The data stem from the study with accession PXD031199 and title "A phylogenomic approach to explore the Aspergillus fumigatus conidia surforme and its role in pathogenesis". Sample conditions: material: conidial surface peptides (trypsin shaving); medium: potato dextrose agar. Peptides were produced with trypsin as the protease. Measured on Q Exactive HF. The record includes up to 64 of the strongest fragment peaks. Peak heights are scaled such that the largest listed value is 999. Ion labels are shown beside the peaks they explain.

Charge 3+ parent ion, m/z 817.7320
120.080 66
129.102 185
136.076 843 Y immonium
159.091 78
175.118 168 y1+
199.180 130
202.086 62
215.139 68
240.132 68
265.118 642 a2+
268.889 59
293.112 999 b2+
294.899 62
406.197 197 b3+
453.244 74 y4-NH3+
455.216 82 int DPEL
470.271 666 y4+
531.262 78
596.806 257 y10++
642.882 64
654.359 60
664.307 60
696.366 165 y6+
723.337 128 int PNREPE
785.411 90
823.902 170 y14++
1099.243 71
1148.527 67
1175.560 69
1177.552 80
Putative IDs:
  YELLGNDPELDPNREPEPPTR (0.90)
Modifications: none
Calculated mass: 2450.1714 Da
Explained intensity: 76%
Observed mass: 2450.174 Da
Cleavage: one end was not made by the enzyme
Residues the ladder does not order: Y1-E2, L4-D7, P8-D11, P12-E15, P16-E17, P18-T20